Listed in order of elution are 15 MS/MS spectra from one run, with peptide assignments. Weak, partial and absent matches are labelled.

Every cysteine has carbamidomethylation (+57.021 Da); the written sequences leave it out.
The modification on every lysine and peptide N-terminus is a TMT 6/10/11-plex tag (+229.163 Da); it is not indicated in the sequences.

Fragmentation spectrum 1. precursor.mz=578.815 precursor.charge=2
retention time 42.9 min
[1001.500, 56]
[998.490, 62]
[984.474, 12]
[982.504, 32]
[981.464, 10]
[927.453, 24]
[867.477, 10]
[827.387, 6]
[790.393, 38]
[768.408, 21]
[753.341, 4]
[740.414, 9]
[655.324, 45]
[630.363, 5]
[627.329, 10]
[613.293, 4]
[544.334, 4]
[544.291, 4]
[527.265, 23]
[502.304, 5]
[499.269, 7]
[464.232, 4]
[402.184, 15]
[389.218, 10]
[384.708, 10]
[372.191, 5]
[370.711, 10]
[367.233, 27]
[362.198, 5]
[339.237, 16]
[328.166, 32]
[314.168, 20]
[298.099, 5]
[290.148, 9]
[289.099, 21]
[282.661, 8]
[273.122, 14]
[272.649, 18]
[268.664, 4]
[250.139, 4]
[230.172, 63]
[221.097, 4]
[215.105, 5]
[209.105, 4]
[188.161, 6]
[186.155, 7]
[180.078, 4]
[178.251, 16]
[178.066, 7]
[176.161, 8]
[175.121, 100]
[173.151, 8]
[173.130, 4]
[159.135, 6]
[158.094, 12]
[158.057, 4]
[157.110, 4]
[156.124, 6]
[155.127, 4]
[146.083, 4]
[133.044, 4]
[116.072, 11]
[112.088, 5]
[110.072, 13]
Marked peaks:
  175.121 y1
  290.148 y2
  389.218 y3
  502.304 y4
  630.363 y5
  790.393 y6
  367.233 b1
  527.265 b2
  655.324 b3
  768.408 b4
  384.708 b4++
  867.477 b5
  982.504 b6
  157.110 y1-H2O
  158.094 y1-NH3
  273.122 y2-NH3
  372.191 y3-NH3
  339.237 a1
  499.269 a2
  627.329 a3
  740.414 a4
  215.105 int(VD)
  289.099 int(CQ)
  402.184 int(CQI)
  110.072 imm(H)
  112.088 imm(R-NH3)
  133.044 imm(C(cam))
  230.172 tag ion
Best hit: HCQIVDR
Probability: 99%
Modified residues: only the fixed ones
Calculated monoisotopic mass: 1155.6022 Da
Matched intensity: 57%
Bond coverage: 6 of 6

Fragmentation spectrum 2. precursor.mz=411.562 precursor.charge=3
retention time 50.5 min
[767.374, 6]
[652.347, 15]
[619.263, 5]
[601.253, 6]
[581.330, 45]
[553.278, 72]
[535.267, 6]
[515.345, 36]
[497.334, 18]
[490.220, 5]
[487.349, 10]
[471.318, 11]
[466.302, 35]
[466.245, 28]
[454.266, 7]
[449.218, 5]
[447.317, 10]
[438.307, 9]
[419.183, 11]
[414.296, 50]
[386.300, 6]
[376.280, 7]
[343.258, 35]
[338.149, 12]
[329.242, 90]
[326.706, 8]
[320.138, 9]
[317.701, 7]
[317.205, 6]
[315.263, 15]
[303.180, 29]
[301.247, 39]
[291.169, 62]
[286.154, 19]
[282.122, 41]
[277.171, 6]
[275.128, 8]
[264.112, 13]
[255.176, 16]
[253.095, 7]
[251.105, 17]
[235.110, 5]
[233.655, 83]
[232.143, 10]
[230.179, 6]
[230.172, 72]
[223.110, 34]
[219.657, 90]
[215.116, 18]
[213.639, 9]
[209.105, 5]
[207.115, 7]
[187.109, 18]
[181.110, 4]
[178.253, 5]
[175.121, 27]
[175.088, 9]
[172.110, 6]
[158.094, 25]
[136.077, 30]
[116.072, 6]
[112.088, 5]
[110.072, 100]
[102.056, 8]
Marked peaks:
  175.121 y1
  232.143 y2
  303.180 y3
  466.245 y4
  553.278 y5
  652.347 y6
  767.374 y7
  329.242 b1
  466.302 b2
  233.655 b2++
  581.330 b3
  291.169 b3++
  158.094 y1-NH3
  215.116 y2-NH3
  286.154 y3-NH3
  449.218 y4-NH3
  535.267 y5-H2O
  301.247 a1
  438.307 a2
  187.109 int(VS)
  207.115 int(YA-CO)
  223.110 int(SY-CO)
  235.110 int(YA)
  251.105 int(SY)
  253.095 int(HD)
  110.072 imm(H)
  112.088 imm(R-NH3)
  136.077 imm(Y)
  230.172 tag ion
Best hit: VHDVSYAGR
Probability: 99%
Modified residues: only the fixed ones
Calculated monoisotopic mass: 1231.6512 Da
Matched intensity: 64%
Bond coverage: 8 of 8

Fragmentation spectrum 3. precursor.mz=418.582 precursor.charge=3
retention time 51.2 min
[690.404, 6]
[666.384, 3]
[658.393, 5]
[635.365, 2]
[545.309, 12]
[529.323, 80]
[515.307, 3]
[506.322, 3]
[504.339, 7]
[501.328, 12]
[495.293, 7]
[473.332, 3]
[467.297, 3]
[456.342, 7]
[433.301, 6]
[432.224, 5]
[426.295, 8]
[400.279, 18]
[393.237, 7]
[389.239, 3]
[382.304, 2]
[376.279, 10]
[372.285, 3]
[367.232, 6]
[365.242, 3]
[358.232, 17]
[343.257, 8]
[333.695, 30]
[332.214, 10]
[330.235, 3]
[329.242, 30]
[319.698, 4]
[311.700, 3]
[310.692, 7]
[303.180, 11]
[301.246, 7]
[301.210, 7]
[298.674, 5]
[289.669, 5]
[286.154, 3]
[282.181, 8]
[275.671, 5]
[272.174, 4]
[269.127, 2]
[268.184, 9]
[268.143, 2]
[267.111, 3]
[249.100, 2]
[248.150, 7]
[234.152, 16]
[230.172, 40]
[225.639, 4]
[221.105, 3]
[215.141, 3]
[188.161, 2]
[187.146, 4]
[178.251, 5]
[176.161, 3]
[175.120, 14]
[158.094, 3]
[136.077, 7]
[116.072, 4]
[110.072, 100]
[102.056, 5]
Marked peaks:
  175.120 y1
  303.180 y2
  432.224 y3
  545.309 y4
  658.393 y5
  358.232 b1
  495.293 b2
  248.150 b2++
  298.674 b3++
  158.094 y1-NH3
  286.154 y2-NH3
  289.669 b3-H2O++
  330.235 a1
  467.297 a2
  102.056 imm(E)
  110.072 imm(H)
  230.172 tag ion
Best hit: QHTLLEQR
Probability: 99%
Modified residues: only the fixed ones
Calculated monoisotopic mass: 1252.7091 Da
Matched intensity: 39%
Bond coverage: 7 of 7

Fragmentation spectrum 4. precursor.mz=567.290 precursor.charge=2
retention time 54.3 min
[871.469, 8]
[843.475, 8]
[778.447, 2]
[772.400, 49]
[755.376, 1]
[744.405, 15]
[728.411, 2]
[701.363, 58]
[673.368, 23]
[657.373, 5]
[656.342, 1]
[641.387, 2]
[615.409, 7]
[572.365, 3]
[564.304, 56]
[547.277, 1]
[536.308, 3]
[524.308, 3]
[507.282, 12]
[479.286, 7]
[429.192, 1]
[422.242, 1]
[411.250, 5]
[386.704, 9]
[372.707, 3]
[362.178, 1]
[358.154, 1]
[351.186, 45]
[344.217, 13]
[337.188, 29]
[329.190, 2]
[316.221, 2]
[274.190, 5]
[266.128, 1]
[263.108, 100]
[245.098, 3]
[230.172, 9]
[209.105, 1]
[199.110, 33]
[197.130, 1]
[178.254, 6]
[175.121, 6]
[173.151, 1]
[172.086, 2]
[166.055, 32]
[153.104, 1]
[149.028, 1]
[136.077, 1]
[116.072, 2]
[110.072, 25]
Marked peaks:
  166.055 y1
  263.108 y2
  362.178 y3
  344.217 b1
  507.282 b2
  564.304 b3
  701.363 b4
  351.186 b4++
  772.400 b5
  386.704 b5++
  871.469 b6
  199.110 y2-CH4SO
  245.098 y2-H2O
  547.277 b3-NH3
  755.376 b5-NH3
  316.221 a1
  479.286 a2
  536.308 a3
  673.368 a4
  744.405 a5
  843.475 a6
  197.130 int(VP)
  209.105 int(HA)
  266.128 int(GHA)
  358.154 int(YGH)
  429.192 int(YGHA)
  110.072 imm(H)
  136.077 imm(Y)
  230.172 tag ion
Best hit: NYGHAVPM[Oxidation]
Probability: 99%
Modified residues: oxidation on M8
Calculated monoisotopic mass: 1132.5538 Da
Matched intensity: 85%
Bond coverage: 7 of 7

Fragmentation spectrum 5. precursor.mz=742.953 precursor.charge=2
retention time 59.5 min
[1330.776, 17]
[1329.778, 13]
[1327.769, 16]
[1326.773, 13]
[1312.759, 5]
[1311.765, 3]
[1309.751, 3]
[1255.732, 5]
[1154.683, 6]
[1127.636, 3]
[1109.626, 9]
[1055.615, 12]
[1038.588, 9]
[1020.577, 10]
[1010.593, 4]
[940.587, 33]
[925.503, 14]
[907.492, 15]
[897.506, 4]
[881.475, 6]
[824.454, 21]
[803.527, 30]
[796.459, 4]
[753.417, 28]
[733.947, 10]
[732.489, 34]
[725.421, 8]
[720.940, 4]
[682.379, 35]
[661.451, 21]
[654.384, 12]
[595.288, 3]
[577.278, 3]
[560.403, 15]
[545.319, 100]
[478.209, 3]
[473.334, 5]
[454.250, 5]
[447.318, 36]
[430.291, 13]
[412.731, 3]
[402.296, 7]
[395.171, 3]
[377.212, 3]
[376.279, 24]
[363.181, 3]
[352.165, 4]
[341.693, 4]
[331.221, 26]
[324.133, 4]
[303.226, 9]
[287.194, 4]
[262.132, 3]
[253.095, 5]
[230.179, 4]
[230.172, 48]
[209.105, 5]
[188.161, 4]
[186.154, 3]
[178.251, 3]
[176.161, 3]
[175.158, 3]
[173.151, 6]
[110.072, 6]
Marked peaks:
  376.279 y1
  447.318 y2
  560.403 y3
  661.451 y4
  732.489 y5
  803.527 y6
  940.587 y7
  1055.615 y8
  1154.683 y9
  331.221 b1
  430.291 b2
  545.319 b3
  682.379 b4
  753.417 b5
  377.212 b5++
  824.454 b6
  412.731 b6++
  925.503 b7
  1038.588 b8
  1109.626 b9
  907.492 b7-H2O
  454.250 b7-H2O++
  1020.577 b8-H2O
  303.226 a1
  402.296 a2
  654.384 a4
  725.421 a5
  796.459 a6
  897.506 a7
  1010.593 a8
  733.947 prec-H2O++
  209.105 int(HA)
  253.095 int(DH)
  324.133 int(DHA)
  352.165 int(VDH)
  395.171 int(DHAA)
  110.072 imm(H)
  230.172 tag ion
Best hit: TVDHAATIAK
Probability: 99%
Modified residues: only the fixed ones
Calculated monoisotopic mass: 1483.8764 Da
Matched intensity: 81%
Bond coverage: 9 of 9

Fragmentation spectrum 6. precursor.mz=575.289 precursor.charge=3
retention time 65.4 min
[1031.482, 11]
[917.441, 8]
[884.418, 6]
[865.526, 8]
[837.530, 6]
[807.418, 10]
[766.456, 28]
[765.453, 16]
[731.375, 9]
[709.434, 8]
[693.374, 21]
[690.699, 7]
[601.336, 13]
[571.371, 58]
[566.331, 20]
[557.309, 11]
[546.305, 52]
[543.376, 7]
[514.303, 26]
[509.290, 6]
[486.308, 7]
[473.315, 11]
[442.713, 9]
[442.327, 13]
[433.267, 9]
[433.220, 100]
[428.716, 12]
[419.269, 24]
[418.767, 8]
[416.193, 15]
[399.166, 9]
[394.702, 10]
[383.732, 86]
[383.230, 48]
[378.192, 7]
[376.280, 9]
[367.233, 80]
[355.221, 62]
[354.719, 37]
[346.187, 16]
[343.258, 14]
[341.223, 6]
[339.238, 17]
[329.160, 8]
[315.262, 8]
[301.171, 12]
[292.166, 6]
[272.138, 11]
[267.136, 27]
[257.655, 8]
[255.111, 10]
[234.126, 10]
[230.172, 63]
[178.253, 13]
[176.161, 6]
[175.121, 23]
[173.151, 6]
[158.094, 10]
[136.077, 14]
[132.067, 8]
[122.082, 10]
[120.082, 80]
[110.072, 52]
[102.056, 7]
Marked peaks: nothing assigned
Best hit: none found

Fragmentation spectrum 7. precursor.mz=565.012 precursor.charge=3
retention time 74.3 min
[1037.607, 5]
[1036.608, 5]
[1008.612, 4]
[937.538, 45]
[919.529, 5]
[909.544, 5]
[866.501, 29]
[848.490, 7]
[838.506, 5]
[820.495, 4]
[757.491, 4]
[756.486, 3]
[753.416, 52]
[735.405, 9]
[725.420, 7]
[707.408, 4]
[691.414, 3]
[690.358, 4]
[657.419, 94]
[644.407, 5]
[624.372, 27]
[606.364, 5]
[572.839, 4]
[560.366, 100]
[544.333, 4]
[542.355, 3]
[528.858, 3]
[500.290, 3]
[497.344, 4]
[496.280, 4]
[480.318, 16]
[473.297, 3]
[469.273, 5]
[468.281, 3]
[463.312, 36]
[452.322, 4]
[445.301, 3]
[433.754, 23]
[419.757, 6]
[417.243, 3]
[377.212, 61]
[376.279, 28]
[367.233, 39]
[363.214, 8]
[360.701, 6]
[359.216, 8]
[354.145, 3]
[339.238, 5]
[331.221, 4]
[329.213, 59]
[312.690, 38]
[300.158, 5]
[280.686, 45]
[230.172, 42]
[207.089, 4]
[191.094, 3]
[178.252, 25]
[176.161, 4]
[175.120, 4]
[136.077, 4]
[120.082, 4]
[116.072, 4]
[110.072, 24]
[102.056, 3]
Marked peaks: nothing assigned
Best hit: none found

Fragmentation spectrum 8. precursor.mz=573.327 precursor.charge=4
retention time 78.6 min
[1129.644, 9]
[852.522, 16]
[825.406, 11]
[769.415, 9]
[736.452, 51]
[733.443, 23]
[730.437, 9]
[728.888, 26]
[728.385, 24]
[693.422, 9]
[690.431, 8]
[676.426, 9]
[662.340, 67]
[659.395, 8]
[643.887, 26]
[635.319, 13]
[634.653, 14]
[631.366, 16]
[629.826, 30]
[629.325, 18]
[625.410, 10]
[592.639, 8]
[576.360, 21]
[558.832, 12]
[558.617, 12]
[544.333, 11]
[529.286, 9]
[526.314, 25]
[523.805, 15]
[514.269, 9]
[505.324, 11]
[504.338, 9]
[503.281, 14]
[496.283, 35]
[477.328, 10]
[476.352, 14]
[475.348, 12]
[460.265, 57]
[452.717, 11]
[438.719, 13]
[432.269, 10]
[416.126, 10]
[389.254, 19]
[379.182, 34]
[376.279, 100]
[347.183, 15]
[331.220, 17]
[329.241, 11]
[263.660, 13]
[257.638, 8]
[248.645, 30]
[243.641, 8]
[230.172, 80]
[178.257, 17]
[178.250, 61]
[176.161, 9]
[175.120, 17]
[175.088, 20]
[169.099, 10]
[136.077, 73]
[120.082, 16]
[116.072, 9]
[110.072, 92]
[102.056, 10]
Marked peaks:
  175.120 y1
  389.254 y3
  526.314 y4
  263.660 y4++
  736.452 y6
  625.410 y9++
  733.443 y11++
  331.220 b1
  460.265 b2
  662.340 b3
  825.406 b4
  728.385 b8++
  432.269 a2
  544.333 int(EGK)
  631.366 int(SEGK)
  102.056 imm(E)
  110.072 imm(H)
  136.077 imm(Y)
  230.172 tag ion
  728.888 b8++ 13C
Best hit: TEW[Oxidation]YSEGKVPLHTLR
Probability: 90%
Modified residues: oxidation on W3
Calculated monoisotopic mass: 2289.2523 Da
Matched intensity: 47%
Bond coverage: 10 of 14

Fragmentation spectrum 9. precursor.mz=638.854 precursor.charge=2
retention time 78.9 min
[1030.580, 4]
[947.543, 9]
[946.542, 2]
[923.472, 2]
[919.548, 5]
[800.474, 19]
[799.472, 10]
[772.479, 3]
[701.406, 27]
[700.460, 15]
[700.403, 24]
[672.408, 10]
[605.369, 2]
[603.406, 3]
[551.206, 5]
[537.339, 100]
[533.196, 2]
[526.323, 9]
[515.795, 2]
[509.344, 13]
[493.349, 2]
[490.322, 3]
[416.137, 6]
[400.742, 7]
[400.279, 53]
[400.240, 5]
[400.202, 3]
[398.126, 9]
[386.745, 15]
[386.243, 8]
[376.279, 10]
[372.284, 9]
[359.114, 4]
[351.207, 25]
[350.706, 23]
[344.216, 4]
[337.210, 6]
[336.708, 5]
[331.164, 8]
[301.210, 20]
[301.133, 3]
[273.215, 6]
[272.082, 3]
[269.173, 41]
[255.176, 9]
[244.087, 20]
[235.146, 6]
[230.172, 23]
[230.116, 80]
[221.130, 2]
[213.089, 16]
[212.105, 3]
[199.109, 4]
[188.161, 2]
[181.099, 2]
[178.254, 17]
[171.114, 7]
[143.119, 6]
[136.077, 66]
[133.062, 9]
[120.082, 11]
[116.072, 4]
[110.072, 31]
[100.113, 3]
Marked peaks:
  133.062 y1
  230.116 y2
  331.164 y3
  301.210 b1
  400.279 b2
  537.339 b3
  700.403 b4
  350.706 b4++
  799.472 b5
  400.240 b5++
  946.542 b6
  212.105 y2-H2O
  213.089 y2-NH3
  273.215 a1
  372.284 a2
  509.344 a3
  672.408 a4
  171.114 int(TP-CO)
  181.099 int(TP-H2O)
  199.109 int(TP)
  301.133 int(HY)
  400.202 int(VHY)
  110.072 imm(H)
  120.082 imm(F)
  136.077 imm(Y)
  230.172 tag ion
Best hit: AVHYVFTPN
Probability: 99%
Modified residues: only the fixed ones
Calculated monoisotopic mass: 1275.6815 Da
Matched intensity: 62%
Bond coverage: 8 of 8

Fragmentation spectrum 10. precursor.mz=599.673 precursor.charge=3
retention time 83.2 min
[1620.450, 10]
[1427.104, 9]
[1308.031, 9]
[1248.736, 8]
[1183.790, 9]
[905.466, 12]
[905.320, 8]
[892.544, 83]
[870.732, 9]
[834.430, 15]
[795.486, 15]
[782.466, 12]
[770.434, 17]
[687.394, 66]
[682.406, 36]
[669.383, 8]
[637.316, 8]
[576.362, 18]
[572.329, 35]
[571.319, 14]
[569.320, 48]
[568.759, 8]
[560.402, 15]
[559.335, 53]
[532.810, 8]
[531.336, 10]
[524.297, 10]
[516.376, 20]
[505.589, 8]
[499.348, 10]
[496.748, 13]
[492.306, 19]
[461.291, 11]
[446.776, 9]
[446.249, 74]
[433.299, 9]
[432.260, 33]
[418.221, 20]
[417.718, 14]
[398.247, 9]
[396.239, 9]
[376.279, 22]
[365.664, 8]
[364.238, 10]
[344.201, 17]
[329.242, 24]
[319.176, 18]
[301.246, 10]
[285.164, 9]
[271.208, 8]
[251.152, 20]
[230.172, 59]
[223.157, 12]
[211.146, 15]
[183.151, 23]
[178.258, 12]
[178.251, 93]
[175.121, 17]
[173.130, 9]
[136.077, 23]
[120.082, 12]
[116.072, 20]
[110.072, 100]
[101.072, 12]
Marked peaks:
  175.121 y1
  319.176 y3
  432.260 y4
  569.320 y5
  285.164 y5++
  682.406 y6
  795.486 y7
  398.247 y7++
  892.544 y8
  446.776 y8++
  446.249 b2
  559.335 b3
  687.394 b4
  834.430 b5
  905.466 b6
  669.383 b4-H2O
  770.434 b5-CH4SO
  531.336 a3
  183.151 int(PL-CO)
  211.146 int(PL)
  223.157 int(LH-CO)
  251.152 int(LH)
  364.238 int(LLH)
  461.291 int(PLLH)
  101.072 imm(Q)
  110.072 imm(H)
  230.172 tag ion
Best hit: TDIQM[Oxidation]APLLHISGR
Probability: 99%
Modified residues: oxidation on M5
Calculated monoisotopic mass: 1795.9817 Da
Matched intensity: 58%
Bond coverage: 11 of 13

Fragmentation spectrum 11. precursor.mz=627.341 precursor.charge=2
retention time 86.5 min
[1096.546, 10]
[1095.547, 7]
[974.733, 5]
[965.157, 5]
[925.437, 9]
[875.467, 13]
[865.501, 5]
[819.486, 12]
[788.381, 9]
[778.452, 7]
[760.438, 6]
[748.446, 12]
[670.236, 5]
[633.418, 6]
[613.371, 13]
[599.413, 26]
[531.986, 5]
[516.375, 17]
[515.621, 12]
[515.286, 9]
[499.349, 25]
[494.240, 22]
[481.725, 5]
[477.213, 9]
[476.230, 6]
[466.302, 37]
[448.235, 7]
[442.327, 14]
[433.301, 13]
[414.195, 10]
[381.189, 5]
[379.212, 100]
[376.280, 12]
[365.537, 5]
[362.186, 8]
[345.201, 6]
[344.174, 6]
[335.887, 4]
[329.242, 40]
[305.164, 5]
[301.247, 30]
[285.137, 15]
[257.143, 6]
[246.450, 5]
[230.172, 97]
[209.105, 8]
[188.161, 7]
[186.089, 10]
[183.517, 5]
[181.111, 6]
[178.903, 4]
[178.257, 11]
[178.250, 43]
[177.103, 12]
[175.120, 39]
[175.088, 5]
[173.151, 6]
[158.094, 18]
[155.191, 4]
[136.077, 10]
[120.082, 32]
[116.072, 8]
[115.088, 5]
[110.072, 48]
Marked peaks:
  175.120 y1
  379.212 y3
  494.240 y4
  788.381 y6
  925.437 y7
  329.242 b1
  466.302 b2
  613.371 b3
  760.438 b4
  875.467 b5
  158.094 y1-NH3
  305.164 y2-NH3
  362.186 y3-NH3
  476.230 y4-H2O
  477.213 y4-NH3
  301.247 a1
  257.143 int(HF-CO)
  285.137 int(HF)
  110.072 imm(H)
  120.082 imm(F)
  230.172 tag ion
Best hit: VHFFDGFR
Probability: 98%
Modified residues: only the fixed ones
Calculated monoisotopic mass: 1252.6556 Da
Matched intensity: 58%
Bond coverage: 6 of 7

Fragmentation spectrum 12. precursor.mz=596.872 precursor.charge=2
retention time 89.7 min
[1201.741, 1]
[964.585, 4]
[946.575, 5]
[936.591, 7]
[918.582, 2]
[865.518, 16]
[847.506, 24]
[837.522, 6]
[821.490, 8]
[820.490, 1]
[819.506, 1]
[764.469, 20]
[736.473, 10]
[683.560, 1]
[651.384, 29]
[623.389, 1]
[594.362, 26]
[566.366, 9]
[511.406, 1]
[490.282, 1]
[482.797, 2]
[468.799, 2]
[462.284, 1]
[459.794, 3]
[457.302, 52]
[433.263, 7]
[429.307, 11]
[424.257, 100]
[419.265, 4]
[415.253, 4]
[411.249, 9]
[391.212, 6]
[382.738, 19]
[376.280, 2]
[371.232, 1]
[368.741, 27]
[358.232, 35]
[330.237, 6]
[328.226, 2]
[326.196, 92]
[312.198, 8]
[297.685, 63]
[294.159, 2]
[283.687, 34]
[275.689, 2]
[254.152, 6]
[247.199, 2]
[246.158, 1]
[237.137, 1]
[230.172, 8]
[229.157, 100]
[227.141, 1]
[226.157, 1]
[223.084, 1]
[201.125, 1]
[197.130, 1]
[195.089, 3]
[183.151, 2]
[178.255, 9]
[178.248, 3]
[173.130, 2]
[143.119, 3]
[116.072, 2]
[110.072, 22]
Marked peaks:
  229.157 y2
  328.226 y3
  358.232 b1
  457.302 b2
  594.362 b3
  651.384 b4
  326.196 b4++
  764.469 b5
  382.738 b5++
  865.518 b6
  433.263 b6++
  964.585 b7
  482.797 b7++
  847.506 b6-H2O
  424.257 b6-H2O++
  946.575 b7-H2O
  330.237 a1
  429.307 a2
  566.366 a3
  623.389 a4
  736.473 a5
  837.522 a6
  936.591 a7
  173.130 int(TV-CO)
  195.089 int(HG)
  197.130 int(VP)
  201.125 int(TV)
  237.137 int(VH)
  294.159 int(VHG)
  371.232 int(GLTV)
  110.072 imm(H)
  230.172 tag ion
Best hit: QVHGLTVPL
Probability: 99%
Modified residues: only the fixed ones
Calculated monoisotopic mass: 1191.7178 Da
Matched intensity: 75%
Bond coverage: 7 of 8

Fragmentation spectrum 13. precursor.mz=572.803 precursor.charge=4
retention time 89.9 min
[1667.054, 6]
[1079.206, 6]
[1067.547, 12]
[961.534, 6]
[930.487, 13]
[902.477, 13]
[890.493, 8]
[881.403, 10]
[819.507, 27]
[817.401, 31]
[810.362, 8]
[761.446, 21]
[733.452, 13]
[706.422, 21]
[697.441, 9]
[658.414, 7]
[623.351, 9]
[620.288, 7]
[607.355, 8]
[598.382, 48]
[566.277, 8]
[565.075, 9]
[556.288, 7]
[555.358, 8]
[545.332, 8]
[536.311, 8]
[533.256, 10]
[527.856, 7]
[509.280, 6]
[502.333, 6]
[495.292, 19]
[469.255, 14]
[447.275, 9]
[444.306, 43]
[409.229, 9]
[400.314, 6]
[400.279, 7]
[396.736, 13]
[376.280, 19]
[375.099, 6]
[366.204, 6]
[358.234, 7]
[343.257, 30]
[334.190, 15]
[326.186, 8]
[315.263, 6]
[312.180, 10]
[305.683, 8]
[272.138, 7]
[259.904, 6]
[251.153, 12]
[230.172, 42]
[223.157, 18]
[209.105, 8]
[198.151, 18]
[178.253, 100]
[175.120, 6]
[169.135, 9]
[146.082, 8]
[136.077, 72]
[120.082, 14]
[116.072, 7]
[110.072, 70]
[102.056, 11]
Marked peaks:
  175.120 y1
  533.256 y4
  620.288 y5
  810.362 y6
  881.403 y7
  566.277 y9++
  343.257 b1
  444.306 b2
  598.382 b4
  761.446 b5
  890.493 b6
  961.534 b7
  272.138 y2-NH3
  469.255 y4-CH4SO
  556.288 y5-CH4SO
  817.401 y7-CH4SO
  930.487 y8-CH4SO
  1067.547 y9-CH4SO
  315.263 a1
  733.452 a5
  334.190 int(PVH)
  447.275 int(PVHI)
  102.056 imm(E)
  110.072 imm(H)
  136.077 imm(Y)
  230.172 tag ion
Best hit: LTPGYEAPVHIAW[Trp->Kynurenin]SPM[Oxidation]NR
Probability: 80%
Other possibilities: LTPGYEAPVHIAW[Trp->Kynurenin]SP[Oxidation]MNR, 5%

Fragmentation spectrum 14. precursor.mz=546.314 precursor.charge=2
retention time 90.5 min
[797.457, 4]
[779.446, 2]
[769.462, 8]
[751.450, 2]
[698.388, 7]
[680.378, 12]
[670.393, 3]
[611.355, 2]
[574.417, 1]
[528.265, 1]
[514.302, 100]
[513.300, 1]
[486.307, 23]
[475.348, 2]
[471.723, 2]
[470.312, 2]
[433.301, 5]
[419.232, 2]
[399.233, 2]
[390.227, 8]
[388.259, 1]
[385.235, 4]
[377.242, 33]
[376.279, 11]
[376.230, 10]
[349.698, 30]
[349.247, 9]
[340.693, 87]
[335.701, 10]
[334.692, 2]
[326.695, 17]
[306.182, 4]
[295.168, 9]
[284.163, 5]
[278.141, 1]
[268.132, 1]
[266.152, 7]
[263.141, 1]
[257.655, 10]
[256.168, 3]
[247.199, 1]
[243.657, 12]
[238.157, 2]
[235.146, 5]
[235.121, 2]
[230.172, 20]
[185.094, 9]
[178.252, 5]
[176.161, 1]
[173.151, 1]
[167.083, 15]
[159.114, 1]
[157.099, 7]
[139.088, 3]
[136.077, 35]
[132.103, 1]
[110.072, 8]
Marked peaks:
  132.103 y1
  295.168 y2
  377.242 b1
  514.302 b2
  611.355 b3
  698.388 b4
  349.698 b4++
  797.457 b5
  399.233 b5++
  680.378 b4-H2O
  340.693 b4-H2O++
  779.446 b5-H2O
  390.227 b5-H2O++
  349.247 a1
  486.307 a2
  670.393 a4
  769.462 a5
  157.099 int(PS-CO)
  167.083 int(PS-H2O)
  185.094 int(PS)
  235.121 int(HP)
  235.146 int(VY-CO)
  263.141 int(VY)
  266.152 int(PSV-H2O)
  284.163 int(PSV)
  110.072 imm(H)
  136.077 imm(Y)
  230.172 tag ion
Best hit: FHPSVYL
Probability: 98%
Modified residues: only the fixed ones
Calculated monoisotopic mass: 1090.6014 Da
Matched intensity: 79%
Bond coverage: 6 of 6

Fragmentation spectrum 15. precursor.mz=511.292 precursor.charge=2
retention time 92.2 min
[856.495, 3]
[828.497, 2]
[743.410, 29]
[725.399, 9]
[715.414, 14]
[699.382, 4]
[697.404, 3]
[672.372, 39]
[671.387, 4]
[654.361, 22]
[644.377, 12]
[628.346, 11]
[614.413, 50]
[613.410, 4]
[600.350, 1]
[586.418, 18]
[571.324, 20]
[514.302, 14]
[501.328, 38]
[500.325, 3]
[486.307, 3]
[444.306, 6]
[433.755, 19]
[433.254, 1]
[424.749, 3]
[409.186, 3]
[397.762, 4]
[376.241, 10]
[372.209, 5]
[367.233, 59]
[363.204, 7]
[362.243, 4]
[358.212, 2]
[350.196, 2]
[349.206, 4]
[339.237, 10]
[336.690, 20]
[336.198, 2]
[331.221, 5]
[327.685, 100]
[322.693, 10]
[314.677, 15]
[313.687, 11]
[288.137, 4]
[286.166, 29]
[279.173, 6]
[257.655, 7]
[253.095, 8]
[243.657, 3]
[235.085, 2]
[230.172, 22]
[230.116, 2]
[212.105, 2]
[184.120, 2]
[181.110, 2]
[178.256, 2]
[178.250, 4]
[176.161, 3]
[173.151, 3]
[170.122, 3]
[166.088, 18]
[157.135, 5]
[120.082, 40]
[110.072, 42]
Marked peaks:
  166.088 y1
  279.173 y2
  367.233 b1
  514.302 b2
  571.324 b3
  672.372 b4
  336.690 b4++
  743.410 b5
  372.209 b5++
  856.495 b6
  654.361 b4-H2O
  327.685 b4-H2O++
  725.399 b5-H2O
  363.204 b5-H2O++
  339.237 a1
  486.307 a2
  644.377 a4
  715.414 a5
  828.497 a6
  212.105 int(GTA-H2O)
  230.116 int(GTA)
  110.072 imm(H)
  120.082 imm(F)
  230.172 tag ion
Best hit: HFGTALF
Probability: 98%
Modified residues: only the fixed ones
Calculated monoisotopic mass: 1020.5596 Da
Matched intensity: 62%
Bond coverage: 6 of 6

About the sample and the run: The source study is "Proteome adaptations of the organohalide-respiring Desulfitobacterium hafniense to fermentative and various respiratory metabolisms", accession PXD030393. Origin (species): Desulfitobacterium hafniense DCB-2. The sample: strain: DCB-2; material: cells; extract: OFF-Gel peptide fraction; fraction: 09. Proteolysis: trypsin. Mass spectrometer: Orbitrap Fusion Lumos. Fragmentation method: HCD.